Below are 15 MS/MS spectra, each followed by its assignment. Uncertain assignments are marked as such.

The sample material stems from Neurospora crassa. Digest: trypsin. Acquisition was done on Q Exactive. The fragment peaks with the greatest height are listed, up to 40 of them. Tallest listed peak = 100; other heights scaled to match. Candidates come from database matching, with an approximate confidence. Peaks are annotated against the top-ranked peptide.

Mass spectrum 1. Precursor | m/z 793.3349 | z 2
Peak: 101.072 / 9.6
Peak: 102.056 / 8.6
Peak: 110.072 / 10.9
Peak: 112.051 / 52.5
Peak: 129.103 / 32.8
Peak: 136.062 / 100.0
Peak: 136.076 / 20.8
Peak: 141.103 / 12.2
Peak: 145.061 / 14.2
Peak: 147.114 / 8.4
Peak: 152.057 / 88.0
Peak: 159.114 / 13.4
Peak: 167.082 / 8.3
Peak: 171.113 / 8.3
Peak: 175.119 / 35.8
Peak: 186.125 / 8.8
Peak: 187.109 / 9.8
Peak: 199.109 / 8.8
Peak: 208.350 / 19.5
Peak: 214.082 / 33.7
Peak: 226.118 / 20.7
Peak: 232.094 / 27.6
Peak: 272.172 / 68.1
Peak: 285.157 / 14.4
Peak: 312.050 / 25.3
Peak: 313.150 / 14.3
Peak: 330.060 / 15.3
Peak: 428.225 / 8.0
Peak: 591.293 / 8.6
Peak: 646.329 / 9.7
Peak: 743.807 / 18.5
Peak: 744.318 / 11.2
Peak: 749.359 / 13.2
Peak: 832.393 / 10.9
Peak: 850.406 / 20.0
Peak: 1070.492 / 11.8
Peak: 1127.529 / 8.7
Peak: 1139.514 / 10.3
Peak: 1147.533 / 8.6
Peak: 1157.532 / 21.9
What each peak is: y1 +R 175.119; y2 +P 272.172; b2 +SG 145.061; b3 +S 232.094; y4-H3PO4 428.225; y5-H3PO4 591.293; y7-H3PO4 749.359; y8-H3PO4 850.406; y10-H3PO4 1070.492; y11-H3PO4 1157.532; b3-H2O 214.082; b4-H2O 313.150; imm(Y) 136.076
Plausible peptides:
* SGSVSGYTSAYSS[+79.9663]PR [80%]
* SGSVSGYTSAYS[+79.9663]SPR [10%]
Too few site-determining ions to place the modification firmly.
Measured neutral mass: 1584.655 Da

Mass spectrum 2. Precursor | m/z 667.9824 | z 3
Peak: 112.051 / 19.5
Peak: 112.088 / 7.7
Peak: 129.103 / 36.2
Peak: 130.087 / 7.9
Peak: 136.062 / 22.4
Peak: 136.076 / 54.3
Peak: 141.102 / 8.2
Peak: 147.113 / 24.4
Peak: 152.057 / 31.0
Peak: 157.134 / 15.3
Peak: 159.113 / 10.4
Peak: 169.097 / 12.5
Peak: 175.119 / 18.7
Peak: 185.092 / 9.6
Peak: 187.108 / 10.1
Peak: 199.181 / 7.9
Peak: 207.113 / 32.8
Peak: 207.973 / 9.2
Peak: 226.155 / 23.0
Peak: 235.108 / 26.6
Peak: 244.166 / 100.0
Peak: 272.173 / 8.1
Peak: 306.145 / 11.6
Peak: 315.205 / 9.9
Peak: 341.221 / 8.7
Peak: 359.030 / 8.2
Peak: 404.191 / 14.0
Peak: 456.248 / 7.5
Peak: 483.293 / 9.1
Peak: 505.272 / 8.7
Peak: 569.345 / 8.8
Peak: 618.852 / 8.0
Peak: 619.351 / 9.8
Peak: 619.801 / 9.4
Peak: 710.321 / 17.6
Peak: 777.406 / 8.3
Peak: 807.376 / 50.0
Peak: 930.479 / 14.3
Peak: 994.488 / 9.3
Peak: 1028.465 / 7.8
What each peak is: y1 +R 175.119; y6 710.321; y7 +P 807.376; y7++ 404.191; b2 +VS 187.108; b2-H2O 169.097; a2 159.113; internal PTASV 456.248; imm(R-NH3) 112.088; imm(Y) 136.076
Plausible peptides:
* VSSTALT[+79.9663]PTASVPSNNYGR [30%]
* VSSTALTPTAS[+79.9663]VPSNNYGR [5%]
* VSSTALTPT[+79.9663]ASVPSNNYGR [5%]
* VSS[+79.9663]TALTPTASVPSNNYGR [5%]
Too few site-determining ions to place the modification firmly.
Measured neutral mass: 2000.925 Da

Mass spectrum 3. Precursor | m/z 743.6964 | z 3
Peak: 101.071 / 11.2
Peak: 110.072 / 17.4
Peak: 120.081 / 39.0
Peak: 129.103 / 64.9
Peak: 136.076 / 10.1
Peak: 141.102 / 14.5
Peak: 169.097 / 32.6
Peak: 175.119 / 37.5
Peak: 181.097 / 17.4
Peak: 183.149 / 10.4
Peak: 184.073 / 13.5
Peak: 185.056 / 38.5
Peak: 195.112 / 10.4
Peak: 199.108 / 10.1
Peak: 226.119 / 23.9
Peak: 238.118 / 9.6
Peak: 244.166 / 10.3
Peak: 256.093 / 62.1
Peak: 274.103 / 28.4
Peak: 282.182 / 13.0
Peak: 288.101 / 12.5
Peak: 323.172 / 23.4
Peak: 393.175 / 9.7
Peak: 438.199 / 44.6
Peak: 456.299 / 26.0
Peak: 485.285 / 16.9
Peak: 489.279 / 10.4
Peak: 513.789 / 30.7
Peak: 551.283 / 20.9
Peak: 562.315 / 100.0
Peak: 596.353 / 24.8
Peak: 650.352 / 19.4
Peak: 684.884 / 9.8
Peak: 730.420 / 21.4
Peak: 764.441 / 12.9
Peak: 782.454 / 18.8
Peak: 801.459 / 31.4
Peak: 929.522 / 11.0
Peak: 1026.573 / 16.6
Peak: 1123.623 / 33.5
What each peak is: y1 +R 175.119; y4 +SNL 489.279; y7 +GAL 730.420; y8 +A 801.459; y9 +Q 929.522; y10 +P 1026.573; y10++ 513.789; y11 +P 1123.623; y11++ 562.315; b3-H3PO4 288.101; internal PPQ 323.172; internal PPQD 438.199; internal PPQDL 551.283; internal PPQDLV 650.352; imm(Q) 101.071
Plausible peptides:
* SMS[+79.9663]APPQDLVPPQAGALSNLR [50%]
* S[+79.9663]MSAPPQDLVPPQAGALSNLR [35%]
Too few site-determining ions to place the modification firmly.
Measured neutral mass: 2228.067 Da

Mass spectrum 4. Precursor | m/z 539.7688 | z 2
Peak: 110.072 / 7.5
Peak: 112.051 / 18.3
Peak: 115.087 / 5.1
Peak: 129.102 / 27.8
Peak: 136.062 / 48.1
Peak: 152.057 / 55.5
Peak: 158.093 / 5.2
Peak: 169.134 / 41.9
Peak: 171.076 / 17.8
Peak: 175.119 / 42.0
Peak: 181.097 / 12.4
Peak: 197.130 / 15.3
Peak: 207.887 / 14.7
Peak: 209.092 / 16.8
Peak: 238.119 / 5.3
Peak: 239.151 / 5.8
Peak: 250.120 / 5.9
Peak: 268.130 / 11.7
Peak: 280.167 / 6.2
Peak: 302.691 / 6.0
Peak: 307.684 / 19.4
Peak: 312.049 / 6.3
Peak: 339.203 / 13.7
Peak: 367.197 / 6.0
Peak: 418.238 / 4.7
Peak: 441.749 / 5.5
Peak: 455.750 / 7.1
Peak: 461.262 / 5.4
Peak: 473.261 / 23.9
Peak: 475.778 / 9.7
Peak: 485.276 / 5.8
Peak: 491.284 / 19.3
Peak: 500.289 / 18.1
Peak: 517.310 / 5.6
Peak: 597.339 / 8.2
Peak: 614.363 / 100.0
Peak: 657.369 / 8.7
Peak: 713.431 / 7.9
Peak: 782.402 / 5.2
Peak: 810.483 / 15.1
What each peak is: y1 +R 175.119; y3 +KD 418.238; y4 +V 517.310; y5 +P 614.363; y5++ 307.684; y6 +V 713.431; y7 +P 810.483; y1-NH3 158.093; y5-NH3 597.339; b2-H3PO4 171.076; b3-H3PO4 268.130; b4-H3PO4 367.197
Plausible peptides:
* ST[+79.9663]PVPVKDR [75%]
* S[+79.9663]TPVPVKDR [25%]
Too few site-determining ions to place the modification firmly.
Measured neutral mass: 1077.523 Da

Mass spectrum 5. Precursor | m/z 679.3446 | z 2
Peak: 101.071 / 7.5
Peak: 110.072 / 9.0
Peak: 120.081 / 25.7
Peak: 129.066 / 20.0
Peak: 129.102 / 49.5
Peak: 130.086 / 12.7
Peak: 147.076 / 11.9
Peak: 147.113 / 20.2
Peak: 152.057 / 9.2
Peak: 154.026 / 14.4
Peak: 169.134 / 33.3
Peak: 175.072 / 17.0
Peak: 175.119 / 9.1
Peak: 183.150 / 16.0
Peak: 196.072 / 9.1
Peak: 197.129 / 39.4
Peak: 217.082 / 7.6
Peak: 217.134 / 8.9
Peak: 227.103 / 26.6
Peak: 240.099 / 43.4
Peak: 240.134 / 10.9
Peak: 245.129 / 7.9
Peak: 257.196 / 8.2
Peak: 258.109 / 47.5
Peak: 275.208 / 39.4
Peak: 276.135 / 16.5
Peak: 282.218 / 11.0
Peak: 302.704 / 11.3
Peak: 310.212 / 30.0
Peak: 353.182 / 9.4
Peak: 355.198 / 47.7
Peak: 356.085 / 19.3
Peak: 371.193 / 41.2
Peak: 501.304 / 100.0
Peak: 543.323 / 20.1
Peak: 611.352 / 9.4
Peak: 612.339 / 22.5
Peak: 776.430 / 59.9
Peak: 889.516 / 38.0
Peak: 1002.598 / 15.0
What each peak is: y1 +K 147.113; y2 +K 275.208; y4 +PE 501.304; y6 +FQ 776.430; y7 +I 889.516; y8 +L 1002.598; b2 +SS 175.072; b3 +T[+79.9663] 356.085; y1-H2O 129.102; y1-NH3 130.086; y2-H2O 257.196; y5-H2O 611.352; y5-NH3 612.339; y9-H3PO4++ 543.323; b3-H3PO4 258.109; b4-H3PO4 371.193; a2 147.076; internal PE 227.103; internal FQ 276.135; internal PEK 355.198; imm(Q) 101.071; imm(F) 120.081
Plausible peptides:
* SST[+79.9663]LIFQPEKK [98%]
Measured neutral mass: 1356.675 Da

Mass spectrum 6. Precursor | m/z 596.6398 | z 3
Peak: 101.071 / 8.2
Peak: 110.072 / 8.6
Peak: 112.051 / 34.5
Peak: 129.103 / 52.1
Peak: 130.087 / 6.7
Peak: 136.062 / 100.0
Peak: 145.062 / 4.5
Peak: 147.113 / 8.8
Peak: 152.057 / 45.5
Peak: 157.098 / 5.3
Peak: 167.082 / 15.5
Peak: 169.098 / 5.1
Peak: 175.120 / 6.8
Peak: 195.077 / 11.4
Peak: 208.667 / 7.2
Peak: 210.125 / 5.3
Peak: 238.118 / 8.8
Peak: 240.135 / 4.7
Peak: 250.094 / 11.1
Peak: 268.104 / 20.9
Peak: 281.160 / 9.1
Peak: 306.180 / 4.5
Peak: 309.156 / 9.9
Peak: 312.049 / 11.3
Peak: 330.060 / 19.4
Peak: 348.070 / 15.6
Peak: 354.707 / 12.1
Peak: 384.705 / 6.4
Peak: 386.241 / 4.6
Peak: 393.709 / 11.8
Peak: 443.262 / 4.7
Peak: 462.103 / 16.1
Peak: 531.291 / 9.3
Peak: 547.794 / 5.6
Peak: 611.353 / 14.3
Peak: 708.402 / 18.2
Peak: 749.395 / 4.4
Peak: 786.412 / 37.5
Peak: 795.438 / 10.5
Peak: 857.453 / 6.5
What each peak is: y1 +K 147.113; y4 +PAA 386.241; y5 +G 443.262; y7 +PA 611.353; y7++ 306.180; y8 +P 708.402; y8++ 354.707; y9 +S 795.438; b2 +SG 145.062; y1-H2O 129.103; y1-NH3 130.087; y15-H2O++ 749.395; imm(Q) 101.071
Plausible peptides:
* SGQKTS[+79.9663]PVKSPPAGPAAK [65%]
* SGQKT[+79.9663]SPVKSPPAGPAAK [15%]
* S[+79.9663]GQKTSPVKSPPAGPAAK [5%]
* SGQKTSPVKS[+79.9663]PPAGPAAK [5%]
Too few site-determining ions to place the modification firmly.
Measured neutral mass: 1786.898 Da

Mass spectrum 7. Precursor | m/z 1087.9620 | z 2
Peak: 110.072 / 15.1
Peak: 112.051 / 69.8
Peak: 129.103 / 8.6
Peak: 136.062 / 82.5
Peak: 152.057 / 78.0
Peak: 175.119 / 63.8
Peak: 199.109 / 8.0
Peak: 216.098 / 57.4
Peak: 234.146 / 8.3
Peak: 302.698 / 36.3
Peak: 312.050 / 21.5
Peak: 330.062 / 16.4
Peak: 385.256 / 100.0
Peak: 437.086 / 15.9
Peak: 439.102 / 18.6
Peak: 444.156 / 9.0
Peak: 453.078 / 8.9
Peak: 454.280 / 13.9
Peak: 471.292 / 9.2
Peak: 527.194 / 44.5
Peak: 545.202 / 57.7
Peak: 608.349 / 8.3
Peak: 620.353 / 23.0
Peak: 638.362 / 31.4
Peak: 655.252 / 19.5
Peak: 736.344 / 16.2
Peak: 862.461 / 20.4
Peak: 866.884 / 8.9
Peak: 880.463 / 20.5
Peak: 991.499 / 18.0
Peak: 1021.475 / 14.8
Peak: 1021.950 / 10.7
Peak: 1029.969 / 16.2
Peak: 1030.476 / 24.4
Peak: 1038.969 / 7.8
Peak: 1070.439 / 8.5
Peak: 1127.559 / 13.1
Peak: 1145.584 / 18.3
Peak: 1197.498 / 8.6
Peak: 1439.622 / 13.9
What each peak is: y1 +R 175.119; y3 +PL 385.256; y6 +PSS[+79.9663] 736.344; b4 444.156; b5 +T 545.202; b11 1197.498; y4-H3PO4 454.280; y6-H3PO4 638.362; y9-H3PO4 880.463; y11-H3PO4 1145.584; b5-H2O 527.194; b6-H2O 655.252; parent-H3PO4++ 1038.969; internal NT 216.098; imm(H) 110.072
Plausible peptides:
* [-17.0265]-QMSNTQSTAHQGNAPSS[+79.9663]PLR [85%]
Measured neutral mass: 2173.909 Da

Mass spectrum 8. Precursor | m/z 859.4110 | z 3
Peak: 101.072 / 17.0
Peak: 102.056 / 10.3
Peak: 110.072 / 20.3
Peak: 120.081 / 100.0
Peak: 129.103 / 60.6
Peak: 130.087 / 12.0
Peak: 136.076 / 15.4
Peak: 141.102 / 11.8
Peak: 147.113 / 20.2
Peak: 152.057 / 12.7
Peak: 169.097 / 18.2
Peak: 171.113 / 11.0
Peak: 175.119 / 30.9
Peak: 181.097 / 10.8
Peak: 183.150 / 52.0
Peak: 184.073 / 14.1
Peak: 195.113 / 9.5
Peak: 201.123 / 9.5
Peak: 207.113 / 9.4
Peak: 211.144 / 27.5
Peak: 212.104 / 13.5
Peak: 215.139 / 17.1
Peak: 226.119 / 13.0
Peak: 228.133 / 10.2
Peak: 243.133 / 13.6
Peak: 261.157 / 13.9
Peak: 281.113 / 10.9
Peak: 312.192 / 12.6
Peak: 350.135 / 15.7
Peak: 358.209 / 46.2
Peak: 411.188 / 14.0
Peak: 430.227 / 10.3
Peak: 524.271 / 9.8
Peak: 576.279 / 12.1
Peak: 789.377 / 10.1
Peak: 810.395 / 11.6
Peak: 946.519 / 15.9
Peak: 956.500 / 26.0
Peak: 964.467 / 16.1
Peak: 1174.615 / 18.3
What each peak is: y1 +K 147.113; y2 +N 261.157; y3 +P 358.209; y5 +SM 576.279; y9 964.467; y11 +PL 1174.615; b2 +LE 243.133; y1-H2O 129.103; y1-NH3 130.087; b4-NH3++ 228.133; a2 215.139; internal PLT 312.192; internal SFD 350.135; imm(E) 102.056; imm(F) 120.081
Plausible peptides:
* LETKTS[+79.9663]DVSFDVPLTSSISMPNK [30%]
* LETKTSDVS[+79.9663]FDVPLTSSISMPNK [25%]
* LETKT[+79.9663]SDVSFDVPLTSSISMPNK [15%]
* LET[+79.9663]KTSDVSFDVPLTSSISMPNK [15%]
Too few site-determining ions to place the modification firmly.
Measured neutral mass: 2575.211 Da

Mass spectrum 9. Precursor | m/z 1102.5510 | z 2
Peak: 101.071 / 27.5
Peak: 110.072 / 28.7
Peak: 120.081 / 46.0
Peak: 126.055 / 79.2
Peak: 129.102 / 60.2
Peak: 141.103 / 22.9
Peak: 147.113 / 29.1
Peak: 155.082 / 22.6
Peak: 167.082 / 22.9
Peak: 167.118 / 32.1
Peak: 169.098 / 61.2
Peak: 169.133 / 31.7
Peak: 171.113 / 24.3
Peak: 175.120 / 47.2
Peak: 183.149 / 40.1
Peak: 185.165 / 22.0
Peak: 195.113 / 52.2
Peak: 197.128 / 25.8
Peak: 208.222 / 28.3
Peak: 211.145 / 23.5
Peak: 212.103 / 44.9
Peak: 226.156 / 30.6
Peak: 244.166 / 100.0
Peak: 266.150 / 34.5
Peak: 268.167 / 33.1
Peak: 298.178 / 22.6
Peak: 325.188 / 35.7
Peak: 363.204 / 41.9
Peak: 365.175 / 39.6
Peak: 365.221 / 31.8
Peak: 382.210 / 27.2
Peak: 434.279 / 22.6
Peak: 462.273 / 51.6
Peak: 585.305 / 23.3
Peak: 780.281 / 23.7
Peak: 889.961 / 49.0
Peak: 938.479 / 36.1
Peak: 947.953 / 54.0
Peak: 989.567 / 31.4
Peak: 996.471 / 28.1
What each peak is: y1 +K 147.113; y2 +P 244.166; y18++ 947.953; y19++ +P 996.471; y1-H2O 129.102; y2-H2O 226.156; y7-NH3 780.281; a2 185.165; internal PPA 266.150; internal PAV 268.167; internal PPPA 363.204; internal PPAV 365.221; internal PPPAV 462.273; imm(Q) 101.071; imm(F) 120.081
Plausible peptides:
* LVPPPAVTSFVALDQGNSS[+79.9663]PK [50%]
* LVPPPAVTSFVALDQGNS[+79.9663]SPK [5%]
Too few site-determining ions to place the modification firmly.
Measured neutral mass: 2203.087 Da

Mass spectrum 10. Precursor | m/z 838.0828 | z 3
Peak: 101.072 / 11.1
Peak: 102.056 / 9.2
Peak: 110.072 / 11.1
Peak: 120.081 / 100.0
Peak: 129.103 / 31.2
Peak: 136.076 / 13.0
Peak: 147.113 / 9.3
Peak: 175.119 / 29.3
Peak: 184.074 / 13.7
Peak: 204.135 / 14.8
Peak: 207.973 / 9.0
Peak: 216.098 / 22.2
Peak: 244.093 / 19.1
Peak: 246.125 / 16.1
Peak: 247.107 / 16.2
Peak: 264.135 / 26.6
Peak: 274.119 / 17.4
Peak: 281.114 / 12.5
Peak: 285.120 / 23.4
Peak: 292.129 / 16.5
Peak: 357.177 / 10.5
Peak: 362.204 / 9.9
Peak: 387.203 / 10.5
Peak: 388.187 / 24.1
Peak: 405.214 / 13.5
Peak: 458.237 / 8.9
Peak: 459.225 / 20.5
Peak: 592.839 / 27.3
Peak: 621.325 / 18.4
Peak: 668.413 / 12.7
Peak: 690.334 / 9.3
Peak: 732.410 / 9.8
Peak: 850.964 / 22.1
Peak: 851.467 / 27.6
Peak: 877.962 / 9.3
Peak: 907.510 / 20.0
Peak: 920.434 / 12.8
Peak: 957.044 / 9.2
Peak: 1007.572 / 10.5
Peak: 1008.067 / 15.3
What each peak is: y1 +K 147.113; y2 +G 204.135; y4 +GT 362.204; y7 +TGT 621.325; y10 +PSD 920.434; b2 +QY 292.129; b3 +L 405.214; y1-H2O 129.103; y19-H3PO4++ 877.962; b2-H2O 274.119; b3-H2O 387.203; b3-NH3 388.187; b4-H2O 458.237; b4-NH3 459.225; a1 101.072; a2 264.135; internal GTG 216.098; imm(Y) 136.076
Plausible peptides:
* QYLAALATGLARPVS[+79.9663]PSDTGTGTGK [85%]
* QYLAALAT[+79.9663]GLARPVSPSDTGTGTGK [5%]
Too few site-determining ions to place the modification firmly.
Measured neutral mass: 2511.227 Da

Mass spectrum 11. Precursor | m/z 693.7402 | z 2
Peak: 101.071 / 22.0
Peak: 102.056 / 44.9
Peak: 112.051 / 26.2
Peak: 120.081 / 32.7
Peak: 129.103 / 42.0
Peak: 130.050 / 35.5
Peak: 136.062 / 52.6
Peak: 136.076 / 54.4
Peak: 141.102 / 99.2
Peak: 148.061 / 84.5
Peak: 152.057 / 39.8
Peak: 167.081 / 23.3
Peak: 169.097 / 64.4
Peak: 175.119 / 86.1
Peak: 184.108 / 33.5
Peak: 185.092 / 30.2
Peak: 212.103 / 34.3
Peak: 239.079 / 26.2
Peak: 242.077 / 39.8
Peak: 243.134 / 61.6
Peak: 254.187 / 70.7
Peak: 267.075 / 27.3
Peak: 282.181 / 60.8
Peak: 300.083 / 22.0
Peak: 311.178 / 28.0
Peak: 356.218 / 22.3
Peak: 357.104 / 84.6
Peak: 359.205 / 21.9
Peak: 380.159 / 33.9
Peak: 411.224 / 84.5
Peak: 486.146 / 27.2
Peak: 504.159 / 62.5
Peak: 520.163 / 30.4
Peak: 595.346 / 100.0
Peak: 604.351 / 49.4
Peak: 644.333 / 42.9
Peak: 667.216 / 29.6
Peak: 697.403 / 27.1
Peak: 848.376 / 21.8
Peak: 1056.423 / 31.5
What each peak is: y1 +E 148.061; b2 +S[+79.9663]V 267.075; b3 +I 380.159; y1-H2O 130.050; y5-H3PO4 504.159; y6-H3PO4 667.216; b2-H3PO4 169.097; b3-H3PO4 282.181; b4-H3PO4 411.224; a2 239.079; internal IEL 356.218; imm(E) 102.056; imm(Y) 136.076
Plausible peptides:
* S[+79.9663]VIELYGS[+79.9663]DDE [85%]
* S[+79.9663]VIELY[+79.9663]GSDDE [10%]
Too few site-determining ions to place the modification firmly.
Measured neutral mass: 1385.466 Da

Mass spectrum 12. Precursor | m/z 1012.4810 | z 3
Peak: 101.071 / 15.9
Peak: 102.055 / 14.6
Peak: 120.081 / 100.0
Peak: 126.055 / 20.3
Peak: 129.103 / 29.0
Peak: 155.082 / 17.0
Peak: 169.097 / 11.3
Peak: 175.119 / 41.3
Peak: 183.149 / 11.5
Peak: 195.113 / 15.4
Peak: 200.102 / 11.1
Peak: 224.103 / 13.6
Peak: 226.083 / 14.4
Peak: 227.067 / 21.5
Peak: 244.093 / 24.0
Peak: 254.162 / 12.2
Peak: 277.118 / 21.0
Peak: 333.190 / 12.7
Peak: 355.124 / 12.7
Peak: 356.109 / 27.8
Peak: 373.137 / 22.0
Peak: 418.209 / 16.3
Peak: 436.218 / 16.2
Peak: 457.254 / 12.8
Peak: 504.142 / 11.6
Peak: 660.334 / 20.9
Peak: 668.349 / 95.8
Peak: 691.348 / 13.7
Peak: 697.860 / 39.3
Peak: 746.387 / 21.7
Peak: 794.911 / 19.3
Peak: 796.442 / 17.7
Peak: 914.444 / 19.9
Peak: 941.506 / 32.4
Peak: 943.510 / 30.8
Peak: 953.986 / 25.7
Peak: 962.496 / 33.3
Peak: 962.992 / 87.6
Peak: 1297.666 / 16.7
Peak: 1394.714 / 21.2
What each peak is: y1 +R 175.119; y3 +GT 333.190; y6 +PTE 660.334; y9 +PLA 941.506; y13 1297.666; y14 +P 1394.714; y14++ 697.860; y15++ +P 746.387; y16++ +P 794.911; b10-H3PO4 914.444; a1 101.071; internal PPPSG 436.218; imm(E) 102.055; imm(F) 120.081
Plausible peptides:
* QGT[+79.9663]PGSVTGFPPPSGPPPPGMAPLAPTEGTR [65%]
* QGTPGS[+79.9663]VTGFPPPSGPPPPGMAPLAPTEGTR [15%]
* QGTPGSVT[+79.9663]GFPPPSGPPPPGMAPLAPTEGTR [5%]
Too few site-determining ions to place the modification firmly.
Measured neutral mass: 3034.421 Da

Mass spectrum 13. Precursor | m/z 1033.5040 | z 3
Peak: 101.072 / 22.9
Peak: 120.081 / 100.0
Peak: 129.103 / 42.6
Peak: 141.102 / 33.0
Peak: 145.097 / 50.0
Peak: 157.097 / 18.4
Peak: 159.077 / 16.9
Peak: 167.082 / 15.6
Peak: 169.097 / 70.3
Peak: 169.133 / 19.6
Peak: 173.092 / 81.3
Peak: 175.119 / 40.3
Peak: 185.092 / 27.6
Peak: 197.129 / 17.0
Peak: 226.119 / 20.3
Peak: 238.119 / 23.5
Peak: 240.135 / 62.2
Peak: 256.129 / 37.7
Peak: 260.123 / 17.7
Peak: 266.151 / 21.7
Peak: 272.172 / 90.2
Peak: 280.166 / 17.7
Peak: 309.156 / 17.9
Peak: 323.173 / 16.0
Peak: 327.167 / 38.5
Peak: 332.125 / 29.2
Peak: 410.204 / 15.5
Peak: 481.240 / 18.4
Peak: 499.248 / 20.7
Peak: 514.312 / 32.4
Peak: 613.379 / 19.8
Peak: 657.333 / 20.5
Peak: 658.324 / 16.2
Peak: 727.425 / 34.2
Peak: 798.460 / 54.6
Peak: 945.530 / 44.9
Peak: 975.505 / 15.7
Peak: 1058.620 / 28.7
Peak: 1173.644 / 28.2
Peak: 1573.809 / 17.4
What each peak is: y1 +R 175.119; y2 +P 272.172; y4 +NK 514.312; y5 +V 613.379; y6 +N 727.425; y7 +A 798.460; y8 +F 945.530; y9 +L 1058.620; y10 +D 1173.644; y14 1573.809; y18++ 975.505; b2 +TA 173.092; b3 +S 260.123; b6 +PAA 499.248; b5-H2O 410.204; b6-H2O 481.240; a2 145.097; internal PA-CO 141.102; internal SP-CO 157.097; internal AS 159.077; internal SP-H2O 167.082; internal PA 169.097; internal PV-CO 169.133; internal SP 185.092; internal PV 197.129; internal ASP-H2O 238.119; internal PAA 240.135; internal ASP 256.129; internal ASPA 327.167; imm(Q) 101.072; imm(F) 120.081
Plausible peptides:
* TASPAASTS[+79.9663]PVVASFAGTNQDLFANVNKPR [70%]
* TASPAAST[+79.9663]SPVVASFAGTNQDLFANVNKPR [10%]
* TASPAASTSPVVAS[+79.9663]FAGTNQDLFANVNKPR [5%]
Too few site-determining ions to place the modification firmly.
Measured neutral mass: 3097.490 Da

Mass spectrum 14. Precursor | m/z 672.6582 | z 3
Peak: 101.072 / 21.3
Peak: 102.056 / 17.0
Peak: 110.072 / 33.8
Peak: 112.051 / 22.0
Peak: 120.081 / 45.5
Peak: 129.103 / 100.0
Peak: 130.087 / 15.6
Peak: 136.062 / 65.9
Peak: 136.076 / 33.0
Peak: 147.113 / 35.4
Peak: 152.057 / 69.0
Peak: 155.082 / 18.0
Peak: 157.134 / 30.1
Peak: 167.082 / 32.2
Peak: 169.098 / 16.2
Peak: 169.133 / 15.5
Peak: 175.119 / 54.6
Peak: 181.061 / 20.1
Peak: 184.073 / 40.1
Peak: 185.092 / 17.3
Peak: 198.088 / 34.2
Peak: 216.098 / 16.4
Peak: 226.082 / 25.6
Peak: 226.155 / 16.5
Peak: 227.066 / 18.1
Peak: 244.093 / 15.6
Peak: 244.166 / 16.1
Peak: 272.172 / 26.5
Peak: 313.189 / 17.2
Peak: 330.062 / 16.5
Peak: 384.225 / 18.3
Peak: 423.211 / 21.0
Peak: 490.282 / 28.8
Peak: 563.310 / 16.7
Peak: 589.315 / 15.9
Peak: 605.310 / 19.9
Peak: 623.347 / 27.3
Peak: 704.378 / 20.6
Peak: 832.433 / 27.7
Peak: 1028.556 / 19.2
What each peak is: y1 +R 175.119; y4 +LAM 490.282; y5 +D 605.310; y6 +V 704.378; y7 +Q 832.433; y9 +PV 1028.556; y10++ +P 563.310; b2 +QD 244.093; b2-H2O 226.082; b2-NH3 227.066; a1 101.072; a2 216.098; internal PSK 313.189; internal PSKA 384.225
Plausible peptides:
* QDPSKAPS[+79.9663]PPVQVDLAMR [80%]
* QDPS[+79.9663]KAPSPPVQVDLAMR [10%]
Too few site-determining ions to place the modification firmly.
Measured neutral mass: 2014.953 Da

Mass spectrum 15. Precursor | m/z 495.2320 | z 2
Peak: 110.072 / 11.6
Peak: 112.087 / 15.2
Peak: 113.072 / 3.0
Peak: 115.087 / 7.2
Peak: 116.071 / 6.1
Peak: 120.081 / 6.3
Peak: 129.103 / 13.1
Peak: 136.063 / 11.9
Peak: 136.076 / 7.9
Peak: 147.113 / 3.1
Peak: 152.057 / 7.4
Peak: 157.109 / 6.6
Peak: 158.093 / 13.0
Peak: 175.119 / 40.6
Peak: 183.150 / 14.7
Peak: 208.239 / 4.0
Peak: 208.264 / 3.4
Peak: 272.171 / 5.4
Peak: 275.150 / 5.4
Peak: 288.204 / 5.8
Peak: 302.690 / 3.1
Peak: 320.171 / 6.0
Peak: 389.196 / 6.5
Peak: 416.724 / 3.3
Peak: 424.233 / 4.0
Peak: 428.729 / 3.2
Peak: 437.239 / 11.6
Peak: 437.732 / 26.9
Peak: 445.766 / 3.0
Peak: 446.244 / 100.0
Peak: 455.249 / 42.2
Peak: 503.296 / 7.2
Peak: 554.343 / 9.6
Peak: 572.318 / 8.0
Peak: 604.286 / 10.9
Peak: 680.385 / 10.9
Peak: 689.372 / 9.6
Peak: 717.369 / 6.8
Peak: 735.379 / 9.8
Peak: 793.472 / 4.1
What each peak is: y1 +R 175.119; y2 +L 288.204; y5 +GTG 503.296; b2 +RY 320.171; y1-H2O 157.109; y1-NH3 158.093; y6-H3PO4 572.318; y7-H3PO4 735.379; b3-H3PO4 389.196; b6-H3PO4 604.286; b7-H3PO4 717.369; parent-H3PO4++ 446.244; imm(R-NH3) 112.087; imm(Y) 136.076
Plausible peptides:
* RYS[+79.9663]GTGLR [98%]
Measured neutral mass: 988.449 Da